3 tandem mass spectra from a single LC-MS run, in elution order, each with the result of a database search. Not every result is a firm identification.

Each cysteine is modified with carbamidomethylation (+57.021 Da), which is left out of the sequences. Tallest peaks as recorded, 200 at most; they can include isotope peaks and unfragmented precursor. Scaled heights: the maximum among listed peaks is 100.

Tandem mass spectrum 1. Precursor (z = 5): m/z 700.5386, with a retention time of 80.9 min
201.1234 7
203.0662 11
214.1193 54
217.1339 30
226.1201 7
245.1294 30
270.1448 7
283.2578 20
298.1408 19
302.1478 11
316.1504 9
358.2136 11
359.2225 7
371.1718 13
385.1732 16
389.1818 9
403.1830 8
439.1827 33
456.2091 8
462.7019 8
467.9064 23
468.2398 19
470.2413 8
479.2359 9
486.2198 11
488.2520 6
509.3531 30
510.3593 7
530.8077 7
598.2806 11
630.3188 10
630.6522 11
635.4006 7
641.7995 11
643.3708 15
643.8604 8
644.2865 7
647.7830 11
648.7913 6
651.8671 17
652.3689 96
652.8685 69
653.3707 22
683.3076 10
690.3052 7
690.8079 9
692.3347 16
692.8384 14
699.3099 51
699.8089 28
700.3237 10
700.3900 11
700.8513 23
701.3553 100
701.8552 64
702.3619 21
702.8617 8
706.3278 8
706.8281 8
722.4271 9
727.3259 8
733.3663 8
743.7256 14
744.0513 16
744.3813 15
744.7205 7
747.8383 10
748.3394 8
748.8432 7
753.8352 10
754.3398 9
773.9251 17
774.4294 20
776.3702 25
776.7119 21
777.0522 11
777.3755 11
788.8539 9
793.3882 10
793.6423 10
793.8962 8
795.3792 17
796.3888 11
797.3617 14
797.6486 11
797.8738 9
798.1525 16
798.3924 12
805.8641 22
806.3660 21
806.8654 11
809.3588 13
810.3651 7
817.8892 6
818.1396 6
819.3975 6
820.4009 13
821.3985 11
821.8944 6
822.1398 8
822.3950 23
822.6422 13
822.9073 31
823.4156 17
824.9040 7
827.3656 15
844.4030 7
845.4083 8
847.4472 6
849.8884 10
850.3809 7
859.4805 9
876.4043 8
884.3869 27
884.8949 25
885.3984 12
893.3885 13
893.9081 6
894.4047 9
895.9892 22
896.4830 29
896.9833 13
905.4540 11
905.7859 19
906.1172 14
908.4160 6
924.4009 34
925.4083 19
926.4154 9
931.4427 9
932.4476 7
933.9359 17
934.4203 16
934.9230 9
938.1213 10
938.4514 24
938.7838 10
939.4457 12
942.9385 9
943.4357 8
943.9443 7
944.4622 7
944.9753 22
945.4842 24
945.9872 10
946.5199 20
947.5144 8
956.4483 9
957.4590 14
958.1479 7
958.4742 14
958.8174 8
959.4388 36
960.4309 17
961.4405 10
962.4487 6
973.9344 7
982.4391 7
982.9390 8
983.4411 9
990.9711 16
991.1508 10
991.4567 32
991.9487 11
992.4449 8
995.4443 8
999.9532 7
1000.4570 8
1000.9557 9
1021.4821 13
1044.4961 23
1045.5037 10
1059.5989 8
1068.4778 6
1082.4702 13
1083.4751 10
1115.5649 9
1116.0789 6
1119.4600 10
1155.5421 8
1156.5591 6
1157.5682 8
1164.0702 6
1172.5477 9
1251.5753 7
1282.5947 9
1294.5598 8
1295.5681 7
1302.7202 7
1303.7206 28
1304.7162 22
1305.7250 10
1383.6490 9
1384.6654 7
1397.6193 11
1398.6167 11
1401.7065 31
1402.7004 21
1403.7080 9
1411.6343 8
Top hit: NVDSLSAPHNHPPEDPFGSVPFISHSGS(ph)PEK(+4)K(+4) (good, 85%)
Chemical formula: C151H217[2H]8N42O52P
Mass error: +2.1 ppm
Measured neutral mass: 3497.657 Da
Marked peaks:
mz,ion
283.26,y2
509.35,y4
226.12,y5³⁺
733.37,y6
245.13,y6³⁺
820.40,y7
957.46,y8
479.24,y8²⁺
1044.50,y9
1157.57,y10
1401.71,y12
467.91,y12³⁺
822.91,y15²⁺
944.98,y17²⁺
630.32,y17³⁺
1164.07,y21²⁺
776.37,y21³⁺
938.12,y25³⁺
214.12,b2
1172.55,b11
805.86,b15²⁺
956.45,b18²⁺
999.95,b19²⁺
1383.65,b26²⁺
635.40,y6-H3PO4
722.43,y7-H3PO4
859.48,y8-H3PO4
946.52,y9-H3PO4
1059.60,y10-H3PO4
1303.72,y12-H3PO4
652.37,y12-H3PO4²⁺
773.93,y15-H3PO4²⁺
847.45,y16-H3PO4²⁺
895.99,y17-H3PO4²⁺
1155.54,y21-NH3²⁺
598.28,b6-H2O
1251.58,b12-H2O
797.36,b15-NH3²⁺
201.12,internal SL
203.07,internal DS
298.14,internal DSL-H2O
302.15,internal PFG
316.15,internal DSL
358.21,internal PFI
359.22,internal PEK(+4)
389.18,internal PFGS
403.18,internal DSLS
439.18,internal PPED
486.22,internal PHNH
488.25,internal PFGSV
683.31,internal PPEDPF
468.24,y12³⁺+i
510.36,y4+i
630.65,y17³⁺+i
652.87,y12-H3PO4²⁺+i
653.37,y12-H3PO4²⁺+2i
774.43,y15-H3PO4²⁺+i
806.37,b15²⁺+i
806.87,b15²⁺+2i
821.40,y7+i
823.42,y15²⁺+i
896.48,y17-H3PO4²⁺+i
896.98,y17-H3PO4²⁺+2i
938.45,y25³⁺+i
938.78,y25³⁺+2i
945.48,y17²⁺+i
945.99,y17²⁺+2i
1000.46,b19²⁺+i
1000.96,b19²⁺+2i
1045.50,y9+i
1304.72,y12-H3PO4+i
1305.73,y12-H3PO4+2i
1402.70,y12+i
1403.71,y12+2i

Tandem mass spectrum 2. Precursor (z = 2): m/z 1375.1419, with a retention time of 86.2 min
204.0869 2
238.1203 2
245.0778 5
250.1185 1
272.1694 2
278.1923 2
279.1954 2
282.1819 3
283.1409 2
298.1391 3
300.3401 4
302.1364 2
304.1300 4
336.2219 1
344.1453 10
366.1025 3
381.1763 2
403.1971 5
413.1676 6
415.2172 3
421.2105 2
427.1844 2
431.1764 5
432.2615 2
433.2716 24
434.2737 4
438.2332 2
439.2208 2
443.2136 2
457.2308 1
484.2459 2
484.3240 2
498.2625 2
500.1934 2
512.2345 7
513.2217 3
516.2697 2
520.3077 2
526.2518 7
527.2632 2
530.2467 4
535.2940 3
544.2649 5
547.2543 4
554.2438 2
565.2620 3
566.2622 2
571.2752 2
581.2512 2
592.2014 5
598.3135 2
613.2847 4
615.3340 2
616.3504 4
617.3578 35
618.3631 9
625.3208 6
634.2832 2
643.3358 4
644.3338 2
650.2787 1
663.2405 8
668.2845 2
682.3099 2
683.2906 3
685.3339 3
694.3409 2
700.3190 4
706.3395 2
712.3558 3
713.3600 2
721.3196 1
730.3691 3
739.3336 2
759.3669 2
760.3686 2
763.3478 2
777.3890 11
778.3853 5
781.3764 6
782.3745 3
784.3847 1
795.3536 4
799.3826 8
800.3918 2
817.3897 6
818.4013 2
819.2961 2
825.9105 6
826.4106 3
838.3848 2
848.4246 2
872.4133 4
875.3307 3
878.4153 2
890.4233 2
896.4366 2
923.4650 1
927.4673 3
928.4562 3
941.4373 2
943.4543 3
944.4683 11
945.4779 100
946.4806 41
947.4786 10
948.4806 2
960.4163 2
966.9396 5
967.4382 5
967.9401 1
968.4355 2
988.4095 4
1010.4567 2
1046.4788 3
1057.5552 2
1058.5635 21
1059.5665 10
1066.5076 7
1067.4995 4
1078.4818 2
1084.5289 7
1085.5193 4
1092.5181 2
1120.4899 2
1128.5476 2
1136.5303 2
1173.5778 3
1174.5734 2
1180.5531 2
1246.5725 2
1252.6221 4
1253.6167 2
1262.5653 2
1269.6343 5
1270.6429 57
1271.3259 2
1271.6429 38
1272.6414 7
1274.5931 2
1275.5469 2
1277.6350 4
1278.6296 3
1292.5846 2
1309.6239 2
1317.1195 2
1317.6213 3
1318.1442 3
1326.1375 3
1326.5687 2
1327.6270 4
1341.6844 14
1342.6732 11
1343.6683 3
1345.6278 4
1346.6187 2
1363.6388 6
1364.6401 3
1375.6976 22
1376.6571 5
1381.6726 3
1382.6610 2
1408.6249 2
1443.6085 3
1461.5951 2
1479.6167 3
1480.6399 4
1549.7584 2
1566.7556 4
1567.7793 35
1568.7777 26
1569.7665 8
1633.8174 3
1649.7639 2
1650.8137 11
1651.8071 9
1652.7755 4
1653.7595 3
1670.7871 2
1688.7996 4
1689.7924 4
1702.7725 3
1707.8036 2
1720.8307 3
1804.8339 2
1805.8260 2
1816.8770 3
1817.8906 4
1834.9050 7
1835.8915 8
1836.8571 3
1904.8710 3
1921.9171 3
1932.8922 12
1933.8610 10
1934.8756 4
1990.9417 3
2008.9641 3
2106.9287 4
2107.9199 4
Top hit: LSVDEVSSPST(ph)PEAPDIPACPSPGQK(+4) (good, 95%)
Chemical formula: C113H178[2H]4N29O46PS
Mass error: +6.9 ppm
Measured neutral mass: 2748.269 Da
Marked peaks:
mz,ion
279.20,y2
336.22,y3
433.27,y4
520.31,y5
617.36,y6
777.39,y7
848.42,y8
945.48,y9
1058.56,y10
1173.58,y11
1270.64,y12
1341.68,y13
1567.78,y15
784.38,y15²⁺
1932.89,y18
966.94,y18²⁺
1010.46,y19²⁺
2106.93,y20
415.22,b4
544.26,b5
643.34,b6
730.37,b7
817.39,b8
1479.62,b14
759.37,y7-H2O
760.37,y7-NH3
927.47,y9-H2O
928.46,y9-NH3
1252.62,y12-H2O
1549.76,y15-H2O
1650.81,y16-H3PO4
825.91,y16-H3PO4²⁺
1834.91,y18-H3PO4
1921.92,y19-H3PO4
2008.96,y20-H3PO4
282.18,b3-H2O
526.25,b5-H2O
625.32,b6-H2O
712.36,b7-H2O
799.38,b8-H2O
896.44,b9-H2O
1084.53,b11-H3PO4
1381.67,b14-H3PO4
1461.60,b14-H2O
516.27,a5
615.33,a6
1326.14,prec-H3PO4²⁺
245.08,internal DE
283.14,internal PGQ
298.14,internal PEA
302.14,internal SVD
344.15,internal VDE
413.17,internal EAPD
431.18,internal SVDE
443.21,internal VDEV
592.20,internal PST(ph)PE
663.24,internal PST(ph)PEA
434.27,y4+i
618.36,y6+i
644.33,b6+i
713.36,b7-H2O+i
778.39,y7+i
800.39,b8-H2O+i
826.41,y16-H3PO4²⁺+i
946.48,y9+i
947.48,y9+2i
948.48,y9+3i
967.44,y18²⁺+i
967.94,y18²⁺+2i
968.44,y18²⁺+3i
1059.57,y10+i
1174.57,y11+i
1253.62,y12-H2O+i
1271.64,y12+i
1272.64,y12+2i
1568.78,y15+i
1651.81,y16-H3PO4+i
2107.92,y20+i

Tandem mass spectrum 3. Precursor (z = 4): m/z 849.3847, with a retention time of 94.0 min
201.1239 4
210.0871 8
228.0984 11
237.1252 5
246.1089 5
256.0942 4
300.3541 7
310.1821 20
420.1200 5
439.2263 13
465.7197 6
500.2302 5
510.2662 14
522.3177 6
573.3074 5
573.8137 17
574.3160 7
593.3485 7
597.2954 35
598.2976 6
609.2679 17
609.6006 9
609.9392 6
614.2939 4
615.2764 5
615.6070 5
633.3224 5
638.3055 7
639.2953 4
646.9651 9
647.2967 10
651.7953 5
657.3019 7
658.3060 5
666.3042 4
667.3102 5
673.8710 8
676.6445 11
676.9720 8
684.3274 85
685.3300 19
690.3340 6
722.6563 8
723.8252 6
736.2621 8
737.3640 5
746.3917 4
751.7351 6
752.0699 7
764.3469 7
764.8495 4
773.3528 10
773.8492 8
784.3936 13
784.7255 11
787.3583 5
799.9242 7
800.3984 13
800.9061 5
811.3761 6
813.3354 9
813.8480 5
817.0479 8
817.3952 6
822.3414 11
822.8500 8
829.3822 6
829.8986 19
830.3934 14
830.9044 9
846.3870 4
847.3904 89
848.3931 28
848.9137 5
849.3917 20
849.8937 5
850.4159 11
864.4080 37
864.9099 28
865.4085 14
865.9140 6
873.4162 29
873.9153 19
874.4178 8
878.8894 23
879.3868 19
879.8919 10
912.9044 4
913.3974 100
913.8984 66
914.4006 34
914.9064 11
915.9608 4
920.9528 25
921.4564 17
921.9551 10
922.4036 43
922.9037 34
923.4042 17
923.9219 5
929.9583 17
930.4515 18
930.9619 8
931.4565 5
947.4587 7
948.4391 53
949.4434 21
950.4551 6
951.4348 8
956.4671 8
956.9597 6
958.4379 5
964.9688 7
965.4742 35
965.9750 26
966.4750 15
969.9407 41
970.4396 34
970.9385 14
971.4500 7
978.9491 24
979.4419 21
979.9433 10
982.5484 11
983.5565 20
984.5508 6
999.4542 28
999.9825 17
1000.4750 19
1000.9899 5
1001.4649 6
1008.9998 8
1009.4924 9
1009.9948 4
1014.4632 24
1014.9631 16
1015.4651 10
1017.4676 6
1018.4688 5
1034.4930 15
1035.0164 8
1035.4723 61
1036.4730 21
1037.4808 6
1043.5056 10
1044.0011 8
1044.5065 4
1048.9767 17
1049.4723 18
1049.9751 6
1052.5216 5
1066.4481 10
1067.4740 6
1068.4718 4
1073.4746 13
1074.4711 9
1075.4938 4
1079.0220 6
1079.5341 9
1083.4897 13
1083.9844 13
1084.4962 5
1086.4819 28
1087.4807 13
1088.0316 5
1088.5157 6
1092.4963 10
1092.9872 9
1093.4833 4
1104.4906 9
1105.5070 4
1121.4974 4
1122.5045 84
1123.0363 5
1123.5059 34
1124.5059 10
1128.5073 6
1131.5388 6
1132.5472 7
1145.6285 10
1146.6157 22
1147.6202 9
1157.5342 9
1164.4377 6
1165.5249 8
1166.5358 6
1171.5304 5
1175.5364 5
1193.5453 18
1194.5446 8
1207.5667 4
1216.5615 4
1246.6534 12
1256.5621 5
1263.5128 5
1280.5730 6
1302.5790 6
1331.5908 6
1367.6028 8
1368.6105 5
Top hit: SGS(ph)FR(+6)DPTDDVHGSVLSLASSASSTYSSAEER(+6) (fair, 70%); or S(ph)GSFR(+6)DPTDDVHGSVLSLASSASSTYSSAEER(+6) (speculative, 20%); or SGSFR(+6)DPT(ph)DDVHGSVLSLASSASSTYSSAEER(+6) (speculative, 10%)
The fragments leave the site open.
Measured neutral mass: 3393.510 Da
Marked peaks, assuming the first:
mz,ion
310.18,y2
439.23,y3
510.27,y4
597.30,y5
684.33,y6
847.39,y7
948.44,y8
1035.47,y9
1122.50,y10
1193.55,y11
1280.57,y12
1367.60,y13
1164.44,b10
1263.51,b11
822.34,b15²⁺
878.89,b16²⁺
922.40,b17²⁺
615.28,b17³⁺
978.95,b18²⁺
1014.46,b19²⁺
676.64,b19³⁺
787.36,b23³⁺
829.38,y7-H2O
465.72,y8-H2O²⁺
1017.47,y9-H2O
1104.49,y10-H2O
1175.54,y11-H2O
811.38,y16-NH3²⁺
638.31,b6-H3PO4
951.43,b9-H3PO4
1066.45,b10-H3PO4
1165.52,b11-H3PO4
1302.58,b12-H3PO4
651.80,b12-H3PO4²⁺
723.83,b14-H3PO4²⁺
773.35,b15-H3PO4²⁺
813.34,b15-H2O²⁺
829.90,b16-H3PO4²⁺
873.42,b17-H3PO4²⁺
913.40,b17-H2O²⁺
929.96,b18-H3PO4²⁺
969.94,b18-H2O²⁺
965.47,b19-H3PO4²⁺
1009.00,b20-H3PO4²⁺
1048.98,b20-H2O²⁺
1092.50,b21-H2O²⁺
1088.03,b22-H3PO4²⁺
1128.51,b22-NH3²⁺
1131.54,b23-H3PO4²⁺
1171.53,b23-H2O²⁺
849.39,prec⁴⁺
201.12,internal LS
228.10,internal ASS-H2O
246.11,internal ASS
598.30,y5+i
615.61,b17³⁺+i
685.33,y6+i
773.85,b15-H3PO4²⁺+i
822.85,b15²⁺+i
830.39,b16-H3PO4²⁺+i
848.39,y7+i
873.92,b17-H3PO4²⁺+i
874.42,b17-H3PO4²⁺+2i
879.39,b16²⁺+i
879.89,b16²⁺+2i
913.90,b17-H2O²⁺+i
914.40,b17-H2O²⁺+2i
914.91,b17-H2O²⁺+3i
922.90,b17²⁺+i
923.40,b17²⁺+2i
930.45,b18-H3PO4²⁺+i
949.44,y8+i
950.46,y8+2i
965.98,b19-H3PO4²⁺+i
966.48,b19-H3PO4²⁺+2i
970.44,b18-H2O²⁺+i
970.94,b18-H2O²⁺+2i
1014.96,b19²⁺+i
1015.47,b19²⁺+2i
1018.47,y9-H2O+i
1036.47,y9+i
1037.48,y9+2i
1049.47,b20-H2O²⁺+i
1049.98,b20-H2O²⁺+2i
1123.51,y10+i
1124.51,y10+2i
1166.54,b11-H3PO4+i
1194.54,y11+i
1368.61,y13+i

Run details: The specimen is from Homo sapiens. Conditions of this sample: strain: Jurkat (CD22BBz CAR clone) co-incubated with NALM6; material: cells; time: 15 min co-incubation; extract: phosphopeptides (TiO2 and Fe-NTA enrichment); fraction: high pH fraction 11. The protease used was trypsin. Data were collected with HCD fragmentation on Q Exactive HF-X.